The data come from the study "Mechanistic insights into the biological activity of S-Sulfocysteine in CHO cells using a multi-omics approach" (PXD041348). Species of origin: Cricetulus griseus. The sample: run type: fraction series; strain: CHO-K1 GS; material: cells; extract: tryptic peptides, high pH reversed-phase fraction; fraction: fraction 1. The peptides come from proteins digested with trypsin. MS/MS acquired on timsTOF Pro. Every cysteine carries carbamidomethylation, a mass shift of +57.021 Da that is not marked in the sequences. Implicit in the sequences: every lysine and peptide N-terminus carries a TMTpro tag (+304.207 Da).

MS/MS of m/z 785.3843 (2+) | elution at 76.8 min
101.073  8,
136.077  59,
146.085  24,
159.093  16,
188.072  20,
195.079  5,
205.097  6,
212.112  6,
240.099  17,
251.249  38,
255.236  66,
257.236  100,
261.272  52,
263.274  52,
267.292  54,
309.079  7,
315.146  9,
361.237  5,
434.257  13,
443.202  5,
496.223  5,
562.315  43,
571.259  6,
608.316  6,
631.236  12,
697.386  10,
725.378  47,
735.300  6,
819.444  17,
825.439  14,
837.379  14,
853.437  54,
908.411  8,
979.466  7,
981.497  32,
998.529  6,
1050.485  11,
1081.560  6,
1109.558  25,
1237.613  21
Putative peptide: EQYQQQQQW, 99%
Mods: only the fixed ones; Molecular formula: C63[13C]7H101N17[15N]2O22; Theoretical neutral mass: 1568.7544 Da; Precursor error: -0.2 ppm; Intensity explained: 40%; Bond coverage: 8 of 8; Specificity: one end was not made by the enzyme
Fragment annotation:
136.077: imm. Y
853.437: b4
725.378: b3
562.315: b2
981.497: b5
1109.558: b6
1237.613: b7
159.093: imm. W
825.439: a4
434.257: b1
697.386: a3
315.146: y2-H2O
571.259: y4-H2O
1081.560: a6
205.097: y1
443.202: y3-H2O